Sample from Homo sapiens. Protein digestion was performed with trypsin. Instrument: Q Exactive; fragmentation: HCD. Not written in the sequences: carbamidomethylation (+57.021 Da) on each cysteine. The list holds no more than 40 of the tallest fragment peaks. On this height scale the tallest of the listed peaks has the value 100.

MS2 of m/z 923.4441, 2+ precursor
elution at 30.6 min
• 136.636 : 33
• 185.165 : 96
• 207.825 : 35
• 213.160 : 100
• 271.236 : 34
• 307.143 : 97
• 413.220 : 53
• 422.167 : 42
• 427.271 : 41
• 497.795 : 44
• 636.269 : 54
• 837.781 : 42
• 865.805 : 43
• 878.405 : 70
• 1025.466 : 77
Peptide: VLMSVQYFLEDVDCK
ID confidence: 90%
Modified residues: only the fixed ones
Chemical formula: C82H128N18O26S2
Calculated monoisotopic mass: 1844.8689 Da
Mass error: +2.6 ppm
Intensity explained: 68%
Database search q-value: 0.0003
Taxon: Homo sapiens
Fragment assignments: b2 = 213.160; y2 = 307.143; a2 = 185.165; y8 = 1025.466; y7 = 878.405; y5 = 636.269; b4-H2O = 413.220; y3 = 422.167